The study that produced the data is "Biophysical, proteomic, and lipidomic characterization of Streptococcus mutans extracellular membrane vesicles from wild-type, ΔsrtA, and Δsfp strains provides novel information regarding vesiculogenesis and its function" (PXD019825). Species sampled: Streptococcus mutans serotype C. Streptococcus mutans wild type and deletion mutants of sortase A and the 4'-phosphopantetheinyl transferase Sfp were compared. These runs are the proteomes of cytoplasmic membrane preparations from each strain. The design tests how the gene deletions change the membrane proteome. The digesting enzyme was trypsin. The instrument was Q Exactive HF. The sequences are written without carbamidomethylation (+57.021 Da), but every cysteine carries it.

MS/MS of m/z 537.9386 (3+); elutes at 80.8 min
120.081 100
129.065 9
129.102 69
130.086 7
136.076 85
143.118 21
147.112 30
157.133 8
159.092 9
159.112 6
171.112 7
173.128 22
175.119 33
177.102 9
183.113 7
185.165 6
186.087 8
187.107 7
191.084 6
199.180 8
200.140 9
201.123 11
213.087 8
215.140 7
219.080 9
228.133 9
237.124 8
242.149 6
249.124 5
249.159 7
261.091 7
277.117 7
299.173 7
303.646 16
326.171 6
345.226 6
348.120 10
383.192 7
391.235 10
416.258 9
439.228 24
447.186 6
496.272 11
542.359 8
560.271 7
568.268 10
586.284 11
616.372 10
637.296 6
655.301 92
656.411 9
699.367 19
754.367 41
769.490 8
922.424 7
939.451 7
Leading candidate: VSMEILGQVSETYR
Chance of being right: 99%
Molecular formula: C69H114N18O24S
Calculated monoisotopic mass: 1610.7974 Da
Precursor mass error: -2.1 ppm
Intensity explained: 38%
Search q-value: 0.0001
Source protein: Isoleucine--tRNA ligase (ileS, Q8DVD3)
Location: 633-646
Organism: Streptococcus mutans
Observed mass: 1610.794 Da
Order taken from the database: V1-S2, M3-E4, G7-Q8, T12-Y13
Interpreted peaks: {"136.08": "Y immonium", "159.11": "a2", "175.12": "y1", "187.11": "b2", "348.12": "internal SME", "439.23": "y3", "447.19": "b4", "560.27": "b5", "568.27": "y4", "637.30": "y5-H2O", "655.30": "y5", "754.37": "y6", "922.42": "y8-NH3", "939.45": "y8"}